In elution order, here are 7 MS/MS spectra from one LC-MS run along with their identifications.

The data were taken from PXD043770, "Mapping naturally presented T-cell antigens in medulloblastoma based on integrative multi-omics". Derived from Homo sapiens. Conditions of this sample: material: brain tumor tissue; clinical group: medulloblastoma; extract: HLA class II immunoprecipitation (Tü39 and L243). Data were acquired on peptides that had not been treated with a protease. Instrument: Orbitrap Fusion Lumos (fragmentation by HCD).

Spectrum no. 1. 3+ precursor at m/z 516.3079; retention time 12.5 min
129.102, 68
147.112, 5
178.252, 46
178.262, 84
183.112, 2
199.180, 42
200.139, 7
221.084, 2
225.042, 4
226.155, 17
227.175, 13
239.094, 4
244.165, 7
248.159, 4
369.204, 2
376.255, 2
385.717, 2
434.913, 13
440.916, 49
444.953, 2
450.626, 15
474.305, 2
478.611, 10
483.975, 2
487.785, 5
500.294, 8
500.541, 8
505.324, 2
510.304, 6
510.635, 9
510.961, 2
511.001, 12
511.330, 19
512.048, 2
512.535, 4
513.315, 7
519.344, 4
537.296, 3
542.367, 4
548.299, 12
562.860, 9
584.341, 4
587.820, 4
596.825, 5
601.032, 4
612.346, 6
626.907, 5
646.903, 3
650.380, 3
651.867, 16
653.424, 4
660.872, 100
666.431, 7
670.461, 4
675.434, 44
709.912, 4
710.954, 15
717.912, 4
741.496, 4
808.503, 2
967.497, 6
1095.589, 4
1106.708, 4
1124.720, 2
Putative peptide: LLPKKTESHHKTK
Est. probability: 0.99
Theoretical neutral mass: 1545.8991 Da | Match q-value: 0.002 | Neutral mass: 1545.902 Da | Residues the ladder does not order: T6-E7
Fragment matches:
129.102, 68 <y1-H2O>
147.112, 5 <y1>
178.252, 46 <?>
178.262, 84 <?>
183.112, 2 <?>
199.180, 42 <a2>
200.139, 7 <?>
221.084, 2 <?>
225.042, 4 <?>
226.155, 17 <?>
227.175, 13 <b2>
239.094, 4 <?>
244.165, 7 <?>
248.159, 4 <y2>
369.204, 2 <y6^2>
376.255, 2 <y3>
385.717, 2 <?>
434.913, 13 <?>
440.916, 49 <y11^3>
444.953, 2 <?>
450.626, 15 <?>
474.305, 2 <?>
478.611, 10 <y12^3>
483.975, 2 <?>
487.785, 5 <?>
500.294, 8 <?>
500.541, 8 <?>
505.324, 2 <?>
510.304, 6 <parent-H2O^3>
510.635, 9 <parent-NH3^3>
510.961, 2 <?>
511.001, 12 <?>
511.330, 19 <?>
512.048, 2 <?>
512.535, 4 <?>
513.315, 7 <y4>
519.344, 4 <?>
537.296, 3 <?>
542.367, 4 <?>
548.299, 12 <y9^2>
562.860, 9 <?>
584.341, 4 <internal PKKTE>
587.820, 4 <?>
596.825, 5 <?>
601.032, 4 <?>
612.346, 6 <y10^2>
626.907, 5 <?>
646.903, 3 <?>
650.380, 3 <y5>
651.867, 16 <y11-H2O^2>
653.424, 4 <?>
660.872, 100 <y11^2>
666.431, 7 <?>
670.461, 4 <?>
675.434, 44 <?>
709.912, 4 <?>
710.954, 15 <?>
717.912, 4 <?>
741.496, 4 <?>
808.503, 2 <?>
967.497, 6 <y8>
1095.589, 4 <y9>
1106.708, 4 <?>
1124.720, 2 <?>

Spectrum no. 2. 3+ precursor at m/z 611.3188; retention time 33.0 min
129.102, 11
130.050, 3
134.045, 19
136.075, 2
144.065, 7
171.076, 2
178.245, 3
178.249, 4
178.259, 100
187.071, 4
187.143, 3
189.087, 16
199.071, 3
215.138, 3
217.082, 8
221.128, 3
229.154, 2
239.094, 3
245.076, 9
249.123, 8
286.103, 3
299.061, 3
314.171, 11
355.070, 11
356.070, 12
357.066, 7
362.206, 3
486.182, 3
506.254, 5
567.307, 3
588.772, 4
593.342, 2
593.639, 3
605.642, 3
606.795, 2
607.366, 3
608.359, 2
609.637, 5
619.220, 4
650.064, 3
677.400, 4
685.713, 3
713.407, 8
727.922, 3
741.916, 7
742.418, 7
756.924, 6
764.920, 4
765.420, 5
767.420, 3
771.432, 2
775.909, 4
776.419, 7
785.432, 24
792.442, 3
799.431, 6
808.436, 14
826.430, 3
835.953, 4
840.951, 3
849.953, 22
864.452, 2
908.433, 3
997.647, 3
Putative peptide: DTSTIVRKKALPDSGED
Est. probability: 0.90
Theoretical neutral mass: 1830.9323 Da | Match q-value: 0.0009 | Neutral mass: 1830.935 Da | Residues the ladder does not order: D1-T2, T4-L11, P12-D13
Fragment matches:
129.102, 11 <?>
130.050, 3 <?>
134.045, 19 <y1>
136.075, 2 <?>
144.065, 7 <?>
171.076, 2 <?>
178.245, 3 <?>
178.249, 4 <?>
178.259, 100 <?>
187.071, 4 <?>
187.143, 3 <?>
189.087, 16 <a2>
199.071, 3 <b2-H2O>
215.138, 3 <?>
217.082, 8 <b2>
221.128, 3 <?>
229.154, 2 <?>
239.094, 3 <?>
245.076, 9 <y2-H2O>
249.123, 8 <?>
286.103, 3 <b3-H2O>
299.061, 3 <?>
314.171, 11 <?>
355.070, 11 <?>
356.070, 12 <?>
357.066, 7 <?>
362.206, 3 <?>
486.182, 3 <internal PDSGE>
506.254, 5 <?>
567.307, 3 <?>
588.772, 4 <?>
593.342, 2 <?>
593.639, 3 <?>
605.642, 3 <parent-NH3^3>
606.795, 2 <?>
607.366, 3 <b11^2>
608.359, 2 <?>
609.637, 5 <?>
619.220, 4 <y6>
650.064, 3 <?>
677.400, 4 <?>
685.713, 3 <?>
713.407, 8 <b13^2>
727.922, 3 <?>
741.916, 7 <?>
742.418, 7 <?>
756.924, 6 <b14^2>
764.920, 4 <y14^2>
765.420, 5 <y14^2 M+1>
767.420, 3 <?>
771.432, 2 <?>
775.909, 4 <?>
776.419, 7 <?>
785.432, 24 <b15^2>
792.442, 3 <?>
799.431, 6 <y15-H2O^2>
808.436, 14 <y15^2>
826.430, 3 <?>
835.953, 4 <?>
840.951, 3 <b16-H2O^2>
849.953, 22 <b16^2>
864.452, 2 <?>
908.433, 3 <?>
997.647, 3 <?>

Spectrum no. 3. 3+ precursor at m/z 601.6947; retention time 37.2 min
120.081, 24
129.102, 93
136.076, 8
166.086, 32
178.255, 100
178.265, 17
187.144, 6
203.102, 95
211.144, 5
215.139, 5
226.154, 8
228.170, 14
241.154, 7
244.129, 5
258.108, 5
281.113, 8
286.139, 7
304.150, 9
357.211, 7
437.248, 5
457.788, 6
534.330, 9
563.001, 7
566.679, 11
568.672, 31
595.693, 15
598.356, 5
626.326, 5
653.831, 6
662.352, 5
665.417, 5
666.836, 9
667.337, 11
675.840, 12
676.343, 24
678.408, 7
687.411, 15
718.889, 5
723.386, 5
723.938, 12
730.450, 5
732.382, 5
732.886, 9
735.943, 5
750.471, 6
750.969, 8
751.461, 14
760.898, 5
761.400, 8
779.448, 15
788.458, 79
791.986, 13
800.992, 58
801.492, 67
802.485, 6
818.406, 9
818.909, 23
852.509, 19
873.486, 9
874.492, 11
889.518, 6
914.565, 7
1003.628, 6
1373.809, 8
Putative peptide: VKEQIYKLAKKGLTPS
Est. probability: 0.99
Theoretical neutral mass: 1802.0666 Da | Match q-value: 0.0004 | Neutral mass: 1802.062 Da | Residues the ladder does not order: Q4-I5, Y6-K7, G12-L13, P15-S16
Fragment matches:
120.081, 24 <?>
129.102, 93 <?>
136.076, 8 <imm Y>
166.086, 32 <?>
178.255, 100 <?>
178.265, 17 <?>
187.144, 6 <internal LT-CO>
203.102, 95 <y2>
211.144, 5 <b2-NH3>
215.139, 5 <internal LT>
226.154, 8 <?>
228.170, 14 <b2>
241.154, 7 <?>
244.129, 5 <?>
258.108, 5 <internal EQ>
281.113, 8 <?>
286.139, 7 <y3-H2O>
304.150, 9 <y3>
357.211, 7 <b3>
437.248, 5 <?>
457.788, 6 <y9^2>
534.330, 9 <?>
563.001, 7 <?>
566.679, 11 <?>
568.672, 31 <y15^3>
595.693, 15 <parent-H2O^3>
598.356, 5 <b5>
626.326, 5 <?>
653.831, 6 <?>
662.352, 5 <?>
665.417, 5 <b11^2>
666.836, 9 <?>
667.337, 11 <?>
675.840, 12 <?>
676.343, 24 <?>
678.408, 7 <?>
687.411, 15 <?>
718.889, 5 <?>
723.386, 5 <?>
723.938, 12 <y13^2>
730.450, 5 <y7>
732.382, 5 <?>
732.886, 9 <?>
735.943, 5 <?>
750.471, 6 <b13^2>
750.969, 8 <b13^2 M+1>
751.461, 14 <?>
760.898, 5 <?>
761.400, 8 <?>
779.448, 15 <y14-H2O^2>
788.458, 79 <y14^2>
791.986, 13 <b14-H2O^2>
800.992, 58 <b14^2>
801.492, 67 <y8>
802.485, 6 <?>
818.406, 9 <?>
818.909, 23 <?>
852.509, 19 <y15^2>
873.486, 9 <?>
874.492, 11 <?>
889.518, 6 <b7>
914.565, 7 <y9>
1003.628, 6 <?>
1373.809, 8 <?>

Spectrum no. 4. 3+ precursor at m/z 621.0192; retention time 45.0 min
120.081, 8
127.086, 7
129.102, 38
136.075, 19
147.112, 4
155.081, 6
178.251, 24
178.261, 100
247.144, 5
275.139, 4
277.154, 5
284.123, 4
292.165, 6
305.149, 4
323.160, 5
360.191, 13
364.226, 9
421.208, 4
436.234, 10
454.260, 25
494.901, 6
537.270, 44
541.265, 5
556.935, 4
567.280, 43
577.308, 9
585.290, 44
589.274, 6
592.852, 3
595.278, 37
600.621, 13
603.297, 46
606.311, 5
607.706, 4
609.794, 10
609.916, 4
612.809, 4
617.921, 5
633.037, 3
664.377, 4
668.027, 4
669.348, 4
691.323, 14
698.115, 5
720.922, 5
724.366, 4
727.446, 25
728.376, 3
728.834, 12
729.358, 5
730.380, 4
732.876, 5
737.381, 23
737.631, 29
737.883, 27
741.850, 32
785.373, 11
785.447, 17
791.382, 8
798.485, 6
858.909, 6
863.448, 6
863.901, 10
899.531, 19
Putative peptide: YKELLDTVTAPQKNLK
Est. probability: 0.90
Theoretical neutral mass: 1860.0357 Da | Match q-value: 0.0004 | Neutral mass: 1860.036 Da | Residues the ladder does not order: Y1-K2, L5-T7, P11-L15
Fragment matches:
120.081, 8 <?>
127.086, 7 <?>
129.102, 38 <y1-H2O>
136.075, 19 <imm Y>
147.112, 4 <y1>
155.081, 6 <?>
178.251, 24 <?>
178.261, 100 <?>
247.144, 5 <?>
275.139, 4 <b2-NH3>
277.154, 5 <?>
284.123, 4 <?>
292.165, 6 <b2>
305.149, 4 <?>
323.160, 5 <?>
360.191, 13 <?>
364.226, 9 <y6^2>
421.208, 4 <b3>
436.234, 10 <?>
454.260, 25 <?>
494.901, 6 <?>
537.270, 44 <?>
541.265, 5 <?>
556.935, 4 <?>
567.280, 43 <?>
577.308, 9 <?>
585.290, 44 <?>
589.274, 6 <?>
592.852, 3 <?>
595.278, 37 <?>
600.621, 13 <?>
603.297, 46 <?>
606.311, 5 <?>
607.706, 4 <?>
609.794, 10 <?>
609.916, 4 <?>
612.809, 4 <?>
617.921, 5 <?>
633.037, 3 <?>
664.377, 4 <y12^2>
668.027, 4 <?>
669.348, 4 <?>
691.323, 14 <?>
698.115, 5 <?>
720.922, 5 <y13^2>
724.366, 4 <?>
727.446, 25 <y6>
728.376, 3 <?>
728.834, 12 <?>
729.358, 5 <?>
730.380, 4 <?>
732.876, 5 <?>
737.381, 23 <?>
737.631, 29 <?>
737.883, 27 <?>
741.850, 32 <?>
785.373, 11 <?>
785.447, 17 <y14^2>
791.382, 8 <?>
798.485, 6 <y7>
858.909, 6 <?>
863.448, 6 <b7>
863.901, 10 <?>
899.531, 19 <y8>

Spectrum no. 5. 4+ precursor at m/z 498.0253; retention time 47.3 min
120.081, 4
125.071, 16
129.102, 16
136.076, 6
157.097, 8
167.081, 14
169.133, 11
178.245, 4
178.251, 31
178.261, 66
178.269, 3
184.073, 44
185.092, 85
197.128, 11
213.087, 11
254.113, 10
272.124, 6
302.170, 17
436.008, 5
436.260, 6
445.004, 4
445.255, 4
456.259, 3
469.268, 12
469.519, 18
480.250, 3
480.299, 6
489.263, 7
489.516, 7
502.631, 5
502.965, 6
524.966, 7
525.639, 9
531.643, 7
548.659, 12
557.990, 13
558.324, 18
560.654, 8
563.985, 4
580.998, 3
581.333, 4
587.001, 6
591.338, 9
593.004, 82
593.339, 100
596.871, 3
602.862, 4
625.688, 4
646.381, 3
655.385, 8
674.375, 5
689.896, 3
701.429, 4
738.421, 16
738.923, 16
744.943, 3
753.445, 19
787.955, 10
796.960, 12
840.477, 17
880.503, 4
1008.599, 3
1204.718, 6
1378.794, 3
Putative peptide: DPPSSPVKGYRIVYKPVS
Est. probability: 0.90
Theoretical neutral mass: 1988.0731 Da | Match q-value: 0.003 | Neutral mass: 1988.072 Da | Residues the ladder does not order: P6-V7, G9-K15, P16-S18
Fragment matches:
120.081, 4 <?>
125.071, 16 <?>
129.102, 16 <?>
136.076, 6 <imm Y>
157.097, 8 <?>
167.081, 14 <?>
169.133, 11 <internal PV-CO>
178.245, 4 <?>
178.251, 31 <?>
178.261, 66 <?>
178.269, 3 <?>
184.073, 44 <?>
185.092, 85 <a2>
197.128, 11 <internal PV>
213.087, 11 <b2>
254.113, 10 <internal PSS-H2O>
272.124, 6 <internal PSS>
302.170, 17 <y3>
436.008, 5 <?>
436.260, 6 <?>
445.004, 4 <y16^4>
445.255, 4 <y16^4 M+1>
456.259, 3 <?>
469.268, 12 <y17^4>
469.519, 18 <y17^4 M+1>
480.250, 3 <?>
480.299, 6 <?>
489.263, 7 <?>
489.516, 7 <?>
502.631, 5 <y13^3>
502.965, 6 <y13^3 M+1>
524.966, 7 <?>
525.639, 9 <?>
531.643, 7 <y14^3>
548.659, 12 <?>
557.990, 13 <?>
558.324, 18 <?>
560.654, 8 <y15^3>
563.985, 4 <?>
580.998, 3 <?>
581.333, 4 <?>
587.001, 6 <?>
591.338, 9 <y10^2>
593.004, 82 <y16^3>
593.339, 100 <y16^3 M+1>
596.871, 3 <?>
602.862, 4 <?>
625.688, 4 <?>
646.381, 3 <y11-H2O^2>
655.385, 8 <y11^2>
674.375, 5 <?>
689.896, 3 <?>
701.429, 4 <?>
738.421, 16 <?>
738.923, 16 <?>
744.943, 3 <?>
753.445, 19 <y13^2>
787.955, 10 <y14-H2O^2>
796.960, 12 <y14^2>
840.477, 17 <y15^2>
880.503, 4 <?>
1008.599, 3 <?>
1204.718, 6 <?>
1378.794, 3 <?>

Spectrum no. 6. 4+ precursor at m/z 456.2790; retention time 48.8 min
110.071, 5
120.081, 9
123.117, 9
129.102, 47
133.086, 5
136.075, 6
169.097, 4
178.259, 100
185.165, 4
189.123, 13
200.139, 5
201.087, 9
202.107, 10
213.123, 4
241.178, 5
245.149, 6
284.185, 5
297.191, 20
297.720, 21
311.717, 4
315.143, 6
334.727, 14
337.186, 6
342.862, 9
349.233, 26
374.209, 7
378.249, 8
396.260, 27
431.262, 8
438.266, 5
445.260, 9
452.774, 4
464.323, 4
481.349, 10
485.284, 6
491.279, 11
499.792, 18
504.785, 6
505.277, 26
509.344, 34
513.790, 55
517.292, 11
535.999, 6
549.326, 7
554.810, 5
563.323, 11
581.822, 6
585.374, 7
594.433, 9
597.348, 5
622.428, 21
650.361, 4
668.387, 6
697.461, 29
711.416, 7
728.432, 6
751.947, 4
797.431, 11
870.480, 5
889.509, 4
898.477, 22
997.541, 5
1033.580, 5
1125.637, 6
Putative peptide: KTEAKAFLHVPAKVIIG
Est. probability: 0.90
Theoretical neutral mass: 1821.0876 Da | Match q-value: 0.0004 | Neutral mass: 1821.087 Da | Residues the ladder does not order: K1-L8, P11-K13, V14-I15, I16-G17
Fragment matches:
110.071, 5 <imm H>
120.081, 9 <imm F>
123.117, 9 <?>
129.102, 47 <?>
133.086, 5 <?>
136.075, 6 <?>
169.097, 4 <?>
178.259, 100 <?>
185.165, 4 <?>
189.123, 13 <y2>
200.139, 5 <?>
201.087, 9 <?>
202.107, 10 <?>
213.123, 4 <b2-NH3>
241.178, 5 <?>
245.149, 6 <?>
284.185, 5 <?>
297.191, 20 <internal PAK>
297.720, 21 <?>
311.717, 4 <?>
315.143, 6 <?>
334.727, 14 <?>
337.186, 6 <?>
342.862, 9 <b9^3>
349.233, 26 <y7^2>
374.209, 7 <?>
378.249, 8 <?>
396.260, 27 <internal VPAK>
431.262, 8 <?>
438.266, 5 <?>
445.260, 9 <b8^2>
452.774, 4 <?>
464.323, 4 <?>
481.349, 10 <?>
485.284, 6 <?>
491.279, 11 <?>
499.792, 18 <?>
504.785, 6 <b9-H2O^2>
505.277, 26 <b9-NH3^2>
509.344, 34 <internal PAKVI>
513.790, 55 <b9^2>
517.292, 11 <?>
535.999, 6 <?>
549.326, 7 <?>
554.810, 5 <b10-NH3^2>
563.323, 11 <b10^2>
581.822, 6 <?>
585.374, 7 <?>
594.433, 9 <?>
597.348, 5 <?>
622.428, 21 <internal PAKVII>
650.361, 4 <?>
668.387, 6 <?>
697.461, 29 <y7>
711.416, 7 <b13^2>
728.432, 6 <?>
751.947, 4 <b14-H2O^2>
797.431, 11 <?>
870.480, 5 <?>
889.509, 4 <b8>
898.477, 22 <?>
997.541, 5 <?>
1033.580, 5 <?>
1125.637, 6 <b10>

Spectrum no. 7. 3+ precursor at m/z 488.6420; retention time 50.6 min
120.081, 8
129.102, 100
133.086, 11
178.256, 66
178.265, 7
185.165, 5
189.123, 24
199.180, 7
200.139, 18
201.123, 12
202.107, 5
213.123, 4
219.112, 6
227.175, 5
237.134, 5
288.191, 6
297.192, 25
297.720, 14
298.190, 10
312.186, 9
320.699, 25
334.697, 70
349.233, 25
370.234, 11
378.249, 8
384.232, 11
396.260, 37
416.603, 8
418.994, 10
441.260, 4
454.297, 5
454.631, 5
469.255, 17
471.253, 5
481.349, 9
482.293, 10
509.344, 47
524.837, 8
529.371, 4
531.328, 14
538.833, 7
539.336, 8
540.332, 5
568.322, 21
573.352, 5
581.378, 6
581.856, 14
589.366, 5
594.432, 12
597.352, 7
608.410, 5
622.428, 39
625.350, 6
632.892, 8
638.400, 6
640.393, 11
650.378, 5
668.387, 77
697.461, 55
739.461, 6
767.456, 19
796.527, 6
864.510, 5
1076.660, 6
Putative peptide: AKAFLHVPAKVIIG
Est. probability: 0.99
Theoretical neutral mass: 1462.9024 Da | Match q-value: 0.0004 | Neutral mass: 1462.904 Da | Residues the ladder does not order: A1-K2, A3-L5, K10-V11, I13-G14
Fragment matches:
120.081, 8 <imm F>
129.102, 100 <?>
133.086, 11 <?>
178.256, 66 <?>
178.265, 7 <?>
185.165, 5 <?>
189.123, 24 <y2>
199.180, 7 <?>
200.139, 18 <b2>
201.123, 12 <?>
202.107, 5 <?>
213.123, 4 <?>
219.112, 6 <?>
227.175, 5 <?>
237.134, 5 <?>
288.191, 6 <?>
297.192, 25 <internal PAK>
297.720, 14 <?>
298.190, 10 <?>
312.186, 9 <?>
320.699, 25 <?>
334.697, 70 <b6^2>
349.233, 25 <y7^2>
370.234, 11 <?>
378.249, 8 <?>
384.232, 11 <b7^2>
396.260, 37 <internal VPAK>
416.603, 8 <?>
418.994, 10 <?>
441.260, 4 <?>
454.297, 5 <?>
454.631, 5 <?>
469.255, 17 <internal AFLH>
471.253, 5 <?>
481.349, 9 <?>
482.293, 10 <?>
509.344, 47 <internal PAKVI>
524.837, 8 <?>
529.371, 4 <y5>
531.328, 14 <b5>
538.833, 7 <?>
539.336, 8 <?>
540.332, 5 <?>
568.322, 21 <?>
573.352, 5 <?>
581.378, 6 <?>
581.856, 14 <b11^2>
589.366, 5 <?>
594.432, 12 <?>
597.352, 7 <?>
608.410, 5 <?>
622.428, 39 <internal PAKVII>
625.350, 6 <?>
632.892, 8 <y12^2>
638.400, 6 <b12^2>
640.393, 11 <a6>
650.378, 5 <b6-H2O>
668.387, 77 <b6>
697.461, 55 <y7>
739.461, 6 <a7>
767.456, 19 <b7>
796.527, 6 <y8>
864.510, 5 <b8>
1076.660, 6 <?>